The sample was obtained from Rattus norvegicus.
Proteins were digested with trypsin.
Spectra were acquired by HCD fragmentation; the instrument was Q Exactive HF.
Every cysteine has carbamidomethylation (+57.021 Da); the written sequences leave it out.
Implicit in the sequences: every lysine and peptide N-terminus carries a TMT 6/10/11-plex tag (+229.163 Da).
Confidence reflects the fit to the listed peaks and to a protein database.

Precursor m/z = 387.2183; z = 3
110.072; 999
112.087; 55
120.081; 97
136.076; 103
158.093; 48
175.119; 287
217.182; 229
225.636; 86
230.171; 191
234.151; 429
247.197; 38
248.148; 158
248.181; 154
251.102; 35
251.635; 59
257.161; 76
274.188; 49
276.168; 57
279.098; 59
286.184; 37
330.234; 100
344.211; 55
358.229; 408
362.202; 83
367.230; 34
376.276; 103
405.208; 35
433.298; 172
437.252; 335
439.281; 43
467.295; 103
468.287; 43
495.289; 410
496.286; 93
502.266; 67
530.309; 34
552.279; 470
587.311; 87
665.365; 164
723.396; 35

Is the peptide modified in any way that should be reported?
Negative.

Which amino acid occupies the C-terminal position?
Arginine (R)

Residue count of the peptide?
Residues: 7.

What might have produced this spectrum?
QHLDYVR
Estimated probability: 99%

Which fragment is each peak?
ion	m/z
y1	175.119
y2	274.188
y3	437.252
y4	552.279
y5	665.365
b1	358.229
b2	495.289
b2++	248.148
b4	723.396
b4++	362.202
y1-NH3	158.093
y2-NH3	257.161
a1	330.234
a2	467.295
int DY-CO	251.102
int DY	279.098
imm. H	110.072
imm. R-NH3	112.087
imm. Y	136.076
cleaved tag	230.171

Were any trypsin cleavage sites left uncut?
There are none.

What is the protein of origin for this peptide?
trans-L-3-hydroxyproline dehydratase (L3hypdh, A6HC29), residues 56 to 62.

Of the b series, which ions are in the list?
b1, b2 and b4.